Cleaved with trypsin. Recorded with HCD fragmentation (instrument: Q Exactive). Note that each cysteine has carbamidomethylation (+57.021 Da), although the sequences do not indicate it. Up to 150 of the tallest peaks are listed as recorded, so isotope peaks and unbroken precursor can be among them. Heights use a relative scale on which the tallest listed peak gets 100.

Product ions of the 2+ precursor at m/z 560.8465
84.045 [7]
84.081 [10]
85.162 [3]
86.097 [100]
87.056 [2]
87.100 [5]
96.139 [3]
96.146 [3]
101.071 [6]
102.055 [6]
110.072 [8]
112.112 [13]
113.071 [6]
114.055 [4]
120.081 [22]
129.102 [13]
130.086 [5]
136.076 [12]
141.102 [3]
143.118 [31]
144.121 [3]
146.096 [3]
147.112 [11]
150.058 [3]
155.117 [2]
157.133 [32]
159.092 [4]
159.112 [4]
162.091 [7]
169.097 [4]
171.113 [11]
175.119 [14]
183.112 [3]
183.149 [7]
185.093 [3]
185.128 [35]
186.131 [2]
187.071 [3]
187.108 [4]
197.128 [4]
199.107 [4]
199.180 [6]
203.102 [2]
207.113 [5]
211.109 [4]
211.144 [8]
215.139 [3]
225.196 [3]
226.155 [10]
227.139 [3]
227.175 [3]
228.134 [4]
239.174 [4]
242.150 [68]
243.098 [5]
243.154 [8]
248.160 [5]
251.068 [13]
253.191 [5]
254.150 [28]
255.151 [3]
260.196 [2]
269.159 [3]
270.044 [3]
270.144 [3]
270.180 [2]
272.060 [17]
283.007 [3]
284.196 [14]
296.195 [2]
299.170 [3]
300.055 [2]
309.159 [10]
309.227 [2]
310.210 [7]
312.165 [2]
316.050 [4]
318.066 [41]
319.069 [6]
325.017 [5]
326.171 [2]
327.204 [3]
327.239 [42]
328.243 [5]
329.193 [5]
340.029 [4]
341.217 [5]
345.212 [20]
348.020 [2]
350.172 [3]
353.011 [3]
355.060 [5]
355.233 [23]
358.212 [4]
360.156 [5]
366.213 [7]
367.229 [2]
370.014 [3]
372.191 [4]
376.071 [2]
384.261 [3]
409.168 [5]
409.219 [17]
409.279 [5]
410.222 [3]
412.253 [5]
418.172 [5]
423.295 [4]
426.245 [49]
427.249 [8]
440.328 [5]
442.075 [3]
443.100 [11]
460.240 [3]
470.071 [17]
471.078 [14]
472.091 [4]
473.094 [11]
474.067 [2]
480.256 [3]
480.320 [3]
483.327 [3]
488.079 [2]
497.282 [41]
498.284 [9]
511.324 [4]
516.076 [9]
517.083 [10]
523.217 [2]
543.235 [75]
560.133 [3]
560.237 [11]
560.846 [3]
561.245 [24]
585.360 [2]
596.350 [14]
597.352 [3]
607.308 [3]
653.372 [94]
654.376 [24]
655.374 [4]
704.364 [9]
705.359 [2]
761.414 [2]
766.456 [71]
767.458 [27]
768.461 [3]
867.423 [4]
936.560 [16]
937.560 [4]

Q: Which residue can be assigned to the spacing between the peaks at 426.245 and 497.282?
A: The spacing comes out at 71.037. That corresponds to alanine (A), residue mass 71.037.

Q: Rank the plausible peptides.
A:
1) ALGILGVAPPGR, probability 99%

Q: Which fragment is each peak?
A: L/I immonium at 86.097; L/I immonium 13C at 87.100; internal-AP-CO at 141.102; internal-LG-CO at 143.118; internal-LG-CO 13C at 144.121; a2 at 157.133; internal-AP at 169.097; internal-LG at 171.113; y1 at 175.119; b2 at 185.128; b2 13C at 186.131; internal-IL-CO at 199.180; internal-IL at 227.175; internal-GVA at 228.134; b3 at 242.150; b3 13C at 243.154; internal-LGV at 270.180; internal-LGI at 284.196; y3-NH3 at 312.165; a4 at 327.239; a4 13C at 328.243; y3 at 329.193; internal-GILG at 341.217; b4 at 355.233; y4-NH3 at 409.219; y4-NH3 13C at 410.222; y4 at 426.245; y4 13C at 427.249; y5-NH3 at 480.256; y5 at 497.282; y5 13C at 498.284; precursor^2+ at 560.846; y6 at 596.350; y6 13C at 597.352; y7 at 653.372; y7 13C at 654.376; y7 13C2 at 655.374; y8 at 766.456; y8 13C at 767.458; y8 13C2 at 768.461; y10 at 936.560; y10 13C at 937.560

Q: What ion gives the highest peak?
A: m/z 86.097 is assigned as L/I immonium, that is, the immonium ion of leucine or isoleucine.

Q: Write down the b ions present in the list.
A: b2, b3 and b4.